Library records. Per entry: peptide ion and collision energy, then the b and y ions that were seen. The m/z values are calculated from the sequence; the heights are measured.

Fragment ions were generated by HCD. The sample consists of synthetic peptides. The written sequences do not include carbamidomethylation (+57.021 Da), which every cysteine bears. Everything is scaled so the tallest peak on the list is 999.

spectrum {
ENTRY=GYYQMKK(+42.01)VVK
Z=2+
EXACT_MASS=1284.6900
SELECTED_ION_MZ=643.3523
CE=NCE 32
(147.113,480) <y(1)>|(221.092,270) <b(2)>|(246.181,330) <y(2)>
(345.250,110) <y(3)>|(384.155,200) <b(3)>|(451.778,110) <y(7)++>
(471.231,130) <b(7)++>|(512.214,80) <b(4)>|(515.355,310) <y(4)>
(520.765,20) <b(8)++>|(533.310,999) <y(8)++>|(614.842,150) <y(9)++>
(643.450,270) <y(5)>|(771.349,20) <b(6)>|(774.491,759) <y(6)>
(902.549,519) <y(7)>|(941.455,310) <b(7)>|(1040.523,330) <b(8)>
(1065.613,460) <y(8)>|(1139.592,150) <b(9)>
}

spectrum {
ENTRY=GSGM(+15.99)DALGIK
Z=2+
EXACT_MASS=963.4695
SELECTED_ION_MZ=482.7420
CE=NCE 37
(145.061,310) <b(2)>|(147.113,879) <y(1)>|(202.082,50) <b(3)>
(260.197,210) <y(2)>|(317.218,879) <y(3)>|(349.118,40) <b(4)>
(382.205,90) <y(7)++>|(410.715,30) <y(8)++>|(430.302,470) <y(4)>
(501.340,430) <y(5)>|(616.366,999) <y(6)>|(763.402,150) <y(7)>
(820.423,190) <y(8)>
}

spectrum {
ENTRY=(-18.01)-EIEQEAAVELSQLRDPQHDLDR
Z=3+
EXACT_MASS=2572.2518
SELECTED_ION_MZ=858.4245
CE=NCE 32
(175.119,370) <y(1)>|(225.123,160) <b(2)>|(354.166,310) <b(3)>
(403.230,270) <y(3)>|(482.225,280) <b(4)>|(518.257,50) <y(4)>
(611.267,360) <b(5)>|(682.304,150) <b(6)>|(740.369,290) <y(12)++>
(796.911,410) <y(13)++>|(861.432,669) <y(14)++>|(880.427,629) <y(7)>
(910.966,679) <y(15)++>|(946.485,999) <y(16)++>|(982.003,949) <y(17)++>
(995.454,50) <y(8)>|(1046.525,450) <y(18)++>|(1110.554,110) <y(19)++>
}

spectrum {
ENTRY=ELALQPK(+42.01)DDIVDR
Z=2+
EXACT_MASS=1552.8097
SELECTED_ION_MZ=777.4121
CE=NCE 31
(175.119,80) <y(1)>|(243.134,130) <b(2)>|(290.146,20) <y(2)>
(314.171,240) <b(3)>|(389.214,30) <y(3)>|(427.255,50) <b(4)>
(500.259,170) <y(8)++>|(502.298,70) <y(4)>|(617.325,80) <y(5)>
(732.352,50) <y(6)>|(902.458,30) <y(7)>|(999.511,999) <y(8)>
(1127.569,110) <y(9)>|(1240.653,60) <y(10)>|(1311.690,40) <y(11)>
}

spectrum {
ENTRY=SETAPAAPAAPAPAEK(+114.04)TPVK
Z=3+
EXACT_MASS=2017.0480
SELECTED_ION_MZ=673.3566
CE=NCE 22
(147.113,20) <y(1)>|(217.082,130) <b(2)>|(318.130,110) <b(3)>
(389.167,110) <b(4)>|(408.235,20) <y(6)++>|(492.280,130) <y(8)++>
(557.257,20) <b(6)>|(576.325,100) <y(10)++>|(628.294,40) <b(7)>
(647.362,20) <y(12)++>|(695.888,210) <y(13)++>|(731.407,40) <y(14)++>
(766.925,30) <y(15)++>|(815.462,999) <y(6)>|(838.418,20) <b(17)++>
(850.970,140) <y(17)++>|(867.421,30) <b(10)>|(901.494,190) <y(18)++>
(983.552,80) <y(8)>|(1035.510,20) <b(12)>|(1151.642,90) <y(10)>
(1390.769,30) <y(13)>
}

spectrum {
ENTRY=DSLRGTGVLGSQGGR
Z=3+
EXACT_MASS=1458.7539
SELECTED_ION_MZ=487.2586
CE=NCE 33
(175.119,50) <y(1)>|(209.114,10) <y(4)++>|(232.140,20) <y(2)>
(252.630,20) <y(5)++>|(289.162,210) <y(3)>|(337.683,40) <y(7)++>
(344.175,20) <b(7)++>|(393.709,20) <b(8)++>|(417.220,130) <y(4)>
(450.251,10) <b(9)++>|(472.251,20) <b(4)>|(478.762,10) <b(10)++>
(504.252,230) <y(5)>|(529.273,20) <b(5)>|(561.274,999) <y(6)>
(572.813,10) <y(12)++>|(586.307,10) <b(12)++>|(629.355,30) <y(13)++>
(630.321,20) <b(6)>|(674.358,260) <y(7)>|(687.342,380) <b(7)>
(773.426,10) <y(8)>|(786.410,759) <b(8)>|(899.495,70) <b(9)>
(956.516,40) <b(10)>
}

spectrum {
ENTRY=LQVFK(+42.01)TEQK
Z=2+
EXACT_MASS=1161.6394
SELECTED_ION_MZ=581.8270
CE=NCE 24
(147.113,50) <y(1)>|(242.150,759) <b(2)>|(275.171,30) <y(2)>
(341.218,190) <b(3)>|(404.214,40) <y(3)>|(411.721,10) <y(6)++>
(461.256,70) <y(7)++>|(488.287,30) <b(4)>|(505.262,110) <y(4)>
(525.285,90) <y(8)++>|(658.392,30) <b(5)>|(675.367,160) <y(5)>
(759.440,10) <b(6)>|(822.436,519) <y(6)>|(888.483,20) <b(7)>
(921.504,999) <y(7)>|(1016.541,20) <b(8)>|(1049.563,30) <y(8)>
}

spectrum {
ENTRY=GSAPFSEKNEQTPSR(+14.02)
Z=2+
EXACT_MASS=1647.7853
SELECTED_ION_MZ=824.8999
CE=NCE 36
(145.061,20) <b(2)>|(189.135,140) <y(1)>|(216.098,30) <b(3)>
(313.151,90) <b(4)>|(373.219,370) <y(3)>|(474.267,210) <y(4)>
(487.257,140) <y(8)++>|(595.294,360) <y(10)++>|(602.326,290) <y(5)>
(668.828,150) <y(11)++>|(717.355,999) <y(12)++>|(731.368,300) <y(6)>
(752.873,150) <y(13)++>|(845.411,839) <y(7)>|(973.506,529) <y(8)>
(1102.549,300) <y(9)>|(1189.581,649) <y(10)>|(1336.649,280) <y(11)>
(1433.702,330) <y(12)>
}